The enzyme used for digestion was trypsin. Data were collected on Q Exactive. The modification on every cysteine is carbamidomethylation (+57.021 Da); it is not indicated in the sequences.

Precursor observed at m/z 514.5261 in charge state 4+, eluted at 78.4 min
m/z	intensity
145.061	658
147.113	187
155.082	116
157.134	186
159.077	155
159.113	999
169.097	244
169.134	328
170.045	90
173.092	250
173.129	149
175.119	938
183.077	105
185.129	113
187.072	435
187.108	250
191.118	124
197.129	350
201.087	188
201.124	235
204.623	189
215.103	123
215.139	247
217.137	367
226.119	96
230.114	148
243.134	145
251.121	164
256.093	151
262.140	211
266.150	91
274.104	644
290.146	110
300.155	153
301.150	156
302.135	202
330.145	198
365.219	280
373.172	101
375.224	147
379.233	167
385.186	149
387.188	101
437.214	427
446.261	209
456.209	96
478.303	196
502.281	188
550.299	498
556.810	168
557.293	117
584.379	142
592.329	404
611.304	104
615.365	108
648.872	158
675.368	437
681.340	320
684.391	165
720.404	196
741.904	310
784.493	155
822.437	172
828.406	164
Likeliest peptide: SGQ[Deamidated]LSVDAIAFGHRLPMVR - 98%
Elemental formula: C90H147N27O26S
Explained intensity: 31%
Bond coverage: 11 of 18
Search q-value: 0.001
Observed mass: 2054.075 Da
Fragment annotation:
145.061,b2
175.119,y1
243.134,y4-NH3++
256.093,b3-H2O
274.104,b3
300.155,int. GQ[Deamidated]L
302.135,int. SVD
373.172,int. SVDA
387.188,b4
456.209,b5-H2O
502.281,y4
556.810,y9++
592.329,y10++
615.365,y5
648.872,y11++
684.391,y12++
741.904,y13++